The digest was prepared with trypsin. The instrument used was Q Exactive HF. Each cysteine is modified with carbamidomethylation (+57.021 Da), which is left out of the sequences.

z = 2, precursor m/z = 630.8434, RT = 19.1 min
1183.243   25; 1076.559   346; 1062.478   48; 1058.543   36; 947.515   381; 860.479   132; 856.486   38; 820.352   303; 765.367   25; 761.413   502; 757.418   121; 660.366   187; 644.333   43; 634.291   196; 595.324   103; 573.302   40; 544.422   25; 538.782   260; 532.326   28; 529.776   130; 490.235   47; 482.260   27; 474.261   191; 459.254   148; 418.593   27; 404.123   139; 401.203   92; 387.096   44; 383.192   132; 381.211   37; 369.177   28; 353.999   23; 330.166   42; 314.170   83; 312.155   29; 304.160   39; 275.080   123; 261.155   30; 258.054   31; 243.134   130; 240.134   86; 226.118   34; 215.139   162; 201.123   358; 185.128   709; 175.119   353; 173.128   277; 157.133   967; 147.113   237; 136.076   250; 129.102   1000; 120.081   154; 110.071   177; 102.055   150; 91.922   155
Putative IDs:
1) ALESVTEKVER (99%)
Modifications: none | Theoretical neutral mass: 1259.6721 Da | Precursor error: +0.1 ppm | Neutral mass: 1259.672 Da | Order taken from the database: E7-V9
Fragment annotation:
175.119 → y1
304.160 → y2
660.366 → y5
761.413 → y6
381.211 → y6++
860.479 → y7
947.515 → y8
474.261 → y8++
1076.559 → y9
538.782 → y9++
595.324 → y10++
185.128 → b2
314.170 → b3
401.203 → b4
1058.543 → y9-H2O
529.776 → y9-H2O++
383.192 → b4-H2O
482.260 → b5-H2O
157.133 → a2
215.139 → int LE-CO
243.134 → int LE
312.155 → int LES-H2O
330.166 → int LES
102.055 → immonium E
Likely co-fragmented peptide: SLLEGEGSSGGGGR (2+), giving b2 201.123, y6 490.235, y8 634.291, y10 820.352, y12 1062.478